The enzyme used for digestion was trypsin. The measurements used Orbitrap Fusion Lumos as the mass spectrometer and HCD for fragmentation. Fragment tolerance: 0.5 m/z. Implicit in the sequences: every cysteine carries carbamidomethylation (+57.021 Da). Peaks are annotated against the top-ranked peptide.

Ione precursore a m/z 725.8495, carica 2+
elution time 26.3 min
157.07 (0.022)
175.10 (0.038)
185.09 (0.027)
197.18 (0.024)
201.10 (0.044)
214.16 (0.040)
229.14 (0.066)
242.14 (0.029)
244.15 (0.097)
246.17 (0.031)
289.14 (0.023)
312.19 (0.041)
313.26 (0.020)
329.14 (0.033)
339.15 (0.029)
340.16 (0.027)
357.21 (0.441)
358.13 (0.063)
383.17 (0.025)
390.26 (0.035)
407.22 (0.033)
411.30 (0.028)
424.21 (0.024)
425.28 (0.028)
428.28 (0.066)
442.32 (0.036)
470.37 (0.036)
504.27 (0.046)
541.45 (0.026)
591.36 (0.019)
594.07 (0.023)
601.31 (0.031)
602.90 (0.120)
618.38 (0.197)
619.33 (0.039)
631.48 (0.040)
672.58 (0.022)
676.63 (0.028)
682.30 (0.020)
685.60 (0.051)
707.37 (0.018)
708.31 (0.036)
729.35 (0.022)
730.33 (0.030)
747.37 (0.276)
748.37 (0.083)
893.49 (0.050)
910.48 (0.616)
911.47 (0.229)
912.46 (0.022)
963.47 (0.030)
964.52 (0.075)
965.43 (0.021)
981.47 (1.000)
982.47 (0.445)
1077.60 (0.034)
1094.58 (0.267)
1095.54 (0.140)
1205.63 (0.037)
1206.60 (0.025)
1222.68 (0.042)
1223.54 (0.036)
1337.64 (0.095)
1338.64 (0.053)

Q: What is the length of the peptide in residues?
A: 12 amino acid residues.

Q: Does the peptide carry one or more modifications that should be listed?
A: None to report.

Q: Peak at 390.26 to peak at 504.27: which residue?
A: The residue mass of asparagine (N) is 114.04, which matches the gap of 114.01.

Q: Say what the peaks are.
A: 175.10 y1 +R | 289.14 y2 +N | 390.26 y3 +T | 504.27 y4 +N | 618.38 y5 +N | 747.37 y6 +E | 910.48 y7 +Y | 981.47 y8 +A | 1094.58 y9 +I | 1222.68 y10 +Q | 1337.64 y11 +D | 229.14 b2 +ID | 357.21 b3 +Q | 470.37 b4 +I | 541.45 b5 +A | 157.07 y1-H2O | 601.31 y5-NH3 | 729.35 y6-H2O | 730.33 y6-NH3 | 893.49 y7-NH3 | 963.47 y8-H2O | 964.52 y8-NH3 | 1077.60 y9-NH3 | 1205.63 y10-NH3 | 602.90 y10-H2O^2 | 339.15 b3-H2O | 201.10 a2 | 329.14 a3 | 442.32 a4 | 358.13 b3 isotope | 619.33 y5 isotope | 748.37 y6 isotope | 911.47 y7 isotope | 965.43 y8-NH3 isotope | 982.47 y8 isotope | 1095.54 y9 isotope | 1206.60 y10-NH3 isotope | 1223.54 y10 isotope | 1338.64 y11 isotope

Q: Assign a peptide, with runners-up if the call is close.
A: IDQIAYENNTNR
Chance of being right: 99%

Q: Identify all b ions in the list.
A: b2, b3, b4 and b5.

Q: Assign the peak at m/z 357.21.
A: The ion observed at m/z 357.21 is b3. It represents the first 3 residues (IDQ), charge 1+.

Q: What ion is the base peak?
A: The peak at m/z 981.47 is the ion y8, which here means the last 8 residues (AYENNTNR), charge 1+.